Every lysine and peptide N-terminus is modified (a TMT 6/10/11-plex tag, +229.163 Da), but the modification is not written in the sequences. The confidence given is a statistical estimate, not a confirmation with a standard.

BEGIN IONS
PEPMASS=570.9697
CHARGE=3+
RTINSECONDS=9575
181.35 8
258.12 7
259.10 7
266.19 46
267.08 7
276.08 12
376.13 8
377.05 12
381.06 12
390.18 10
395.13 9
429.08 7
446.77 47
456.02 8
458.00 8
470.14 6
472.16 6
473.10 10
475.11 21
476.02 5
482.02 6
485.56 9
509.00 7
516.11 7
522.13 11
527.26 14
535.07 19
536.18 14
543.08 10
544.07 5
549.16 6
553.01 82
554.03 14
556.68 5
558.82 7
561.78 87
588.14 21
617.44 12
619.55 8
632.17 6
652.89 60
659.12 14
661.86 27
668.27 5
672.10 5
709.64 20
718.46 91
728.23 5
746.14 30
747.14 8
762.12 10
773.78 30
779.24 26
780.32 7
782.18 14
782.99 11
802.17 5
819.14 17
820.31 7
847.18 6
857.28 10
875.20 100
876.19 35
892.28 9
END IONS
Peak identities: y2 +QE 276.08, y7 762.12, y8 +G 819.14, b3(2+) +MAV 266.19, b4 +T 632.17, b5 +F 779.24, b6 +I 892.28, b6(2+) 446.77, b7(2+) +G 475.11, b11(2+) 661.86, b12(2+) +I 718.46, b13(2+) +Q 782.18, b10-H2O(2+) 617.44, b11-H2O(2+) 652.89, b5 isotope 780.32, y8 isotope 820.31
Best hit: MAVTFIGNSTAIQE, 90%
Modifications: only the fixed ones
Formula: C72[13C]4H124N17[15N]O24S
Theoretical neutral mass: 1709.8861 Da
Precursor error: +0.7 ppm
Matched intensity: 36%
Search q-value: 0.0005
Protein's organism: Homo sapiens
Peptide ends: one end was not made by the enzyme
Residues the ladder does not order: M1-V3, N8-A11

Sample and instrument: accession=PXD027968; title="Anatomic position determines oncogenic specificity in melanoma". The analysed material came from Homo sapiens. Sample conditions: strain: WM3918; material: melanoma cells; genotype: CRKL overexpression; extract: anti-V5 immunoprecipitation; multiplexed groups: V5-tagged CRKL bait (6 replicates) and untagged CRKL control (5 replicates). The protease here was trypsin. Mass spectrometer Orbitrap Fusion Lumos, fragmentation CID. Fragment masses are of low resolution, good to about 0.5 m/z.